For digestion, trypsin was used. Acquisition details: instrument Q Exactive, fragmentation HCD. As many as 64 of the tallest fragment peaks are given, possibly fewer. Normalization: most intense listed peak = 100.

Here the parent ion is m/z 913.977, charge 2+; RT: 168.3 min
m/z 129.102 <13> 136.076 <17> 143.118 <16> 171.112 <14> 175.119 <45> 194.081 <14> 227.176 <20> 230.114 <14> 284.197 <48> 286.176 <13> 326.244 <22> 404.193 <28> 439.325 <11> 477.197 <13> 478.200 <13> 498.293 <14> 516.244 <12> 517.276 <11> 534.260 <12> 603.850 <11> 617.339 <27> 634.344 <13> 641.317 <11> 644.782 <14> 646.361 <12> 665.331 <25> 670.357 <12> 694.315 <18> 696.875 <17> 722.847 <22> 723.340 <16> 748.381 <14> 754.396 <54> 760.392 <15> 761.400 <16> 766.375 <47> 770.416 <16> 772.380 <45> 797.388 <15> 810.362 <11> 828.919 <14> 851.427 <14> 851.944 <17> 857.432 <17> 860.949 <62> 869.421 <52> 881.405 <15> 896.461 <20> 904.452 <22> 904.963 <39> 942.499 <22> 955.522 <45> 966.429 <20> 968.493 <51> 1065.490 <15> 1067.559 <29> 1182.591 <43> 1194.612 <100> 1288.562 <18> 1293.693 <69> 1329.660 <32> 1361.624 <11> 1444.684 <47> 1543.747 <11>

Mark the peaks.
y1 +R 175.12; y5 617.34; y6 +H 754.40; y7 +D 869.42; y8 +V 968.49; y9 +V 1067.56; y10 +D 1182.59; y11 +F 1329.66; y11++ 665.33; y12 +D 1444.68; y12++ 722.85; y13 +V 1543.75; y13++ 772.38; y14++ +I 828.92; y15++ +G 857.43; b2 +LG 171.11; b3 +I 284.20; b5 +VD 498.29; b7 +FD 760.39; a2 143.12; precursor-H2O++ 904.96; internal-VDFD 477.20

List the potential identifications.
LGIVDFDVVDHSNLQR [99%]

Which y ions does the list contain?
y1, y5, y6, y7, y8, y9, y10, y11, y12, y13, y14 and y15.

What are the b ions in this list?
b2, b3, b5 and b7.

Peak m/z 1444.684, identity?
The m/z 1444.684 peak is y12, meaning the last 12 residues (DFDVVDHSNLQR), charge 1+.

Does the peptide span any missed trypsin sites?
None were missed.